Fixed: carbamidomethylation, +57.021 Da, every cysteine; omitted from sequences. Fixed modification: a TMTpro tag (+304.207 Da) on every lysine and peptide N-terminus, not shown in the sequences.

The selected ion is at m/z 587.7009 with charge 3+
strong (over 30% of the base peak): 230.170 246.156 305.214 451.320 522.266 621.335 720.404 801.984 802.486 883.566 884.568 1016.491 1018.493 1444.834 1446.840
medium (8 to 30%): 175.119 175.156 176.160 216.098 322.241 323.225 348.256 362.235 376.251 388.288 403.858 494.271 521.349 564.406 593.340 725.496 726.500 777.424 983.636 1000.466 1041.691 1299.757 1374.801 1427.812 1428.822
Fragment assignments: y1 451.320 | y4 1041.691 | y4++ 521.349 | b1 362.235 | b2 522.266 | b3 621.335 | b4 720.404 | b5 777.424 | a2 494.271 | a3 593.340 | tag ion 305.214
Leading candidate: GCVVGTKK
Reliability: very strong, 99%
Modifications: only the fixed ones
Formula: C59[13C]21H140N14[15N]6O20S
Theoretical neutral mass: 1760.0800 Da
Explained intensity: 27%
Cleavages seen: 6 of 7
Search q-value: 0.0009

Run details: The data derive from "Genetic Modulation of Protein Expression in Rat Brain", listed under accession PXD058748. organism=Rattus norvegicus. The sample: material: whole brain. The proteins underwent trypsin digestion. MS2 spectra: HCD, acquired on Orbitrap Fusion.